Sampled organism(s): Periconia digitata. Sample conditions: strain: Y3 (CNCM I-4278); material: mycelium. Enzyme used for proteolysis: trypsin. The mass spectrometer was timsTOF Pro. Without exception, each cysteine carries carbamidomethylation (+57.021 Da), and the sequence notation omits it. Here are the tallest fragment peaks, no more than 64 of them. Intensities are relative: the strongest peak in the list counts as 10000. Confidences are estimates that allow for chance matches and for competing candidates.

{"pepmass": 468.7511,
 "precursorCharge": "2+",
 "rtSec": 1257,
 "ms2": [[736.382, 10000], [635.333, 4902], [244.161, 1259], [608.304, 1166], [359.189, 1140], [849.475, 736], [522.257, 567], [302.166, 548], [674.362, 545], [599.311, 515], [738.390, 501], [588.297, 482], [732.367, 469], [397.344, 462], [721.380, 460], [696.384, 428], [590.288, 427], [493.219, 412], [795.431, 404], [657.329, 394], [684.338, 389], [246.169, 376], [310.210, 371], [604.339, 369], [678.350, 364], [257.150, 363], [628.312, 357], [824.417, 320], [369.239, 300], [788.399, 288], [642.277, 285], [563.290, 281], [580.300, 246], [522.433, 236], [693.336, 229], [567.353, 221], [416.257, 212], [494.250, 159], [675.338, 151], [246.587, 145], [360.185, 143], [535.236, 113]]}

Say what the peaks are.
244.161 -> y2; 359.189 -> y3; 522.257 -> y4; 635.333 -> y5; 736.382 -> y6; 849.475 -> y7; 302.166 -> b3; 693.336 -> b6; 360.185 -> y6-NH3(2+); 675.338 -> b6-H2O

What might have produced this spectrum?
SLTLYDPK
Conf.: 99%
Competing matches: none close

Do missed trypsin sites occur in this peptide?
Count: 0.

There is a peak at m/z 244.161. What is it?
It is y2 at m/z 244.161: the last 2 residues (PK), charge 1+.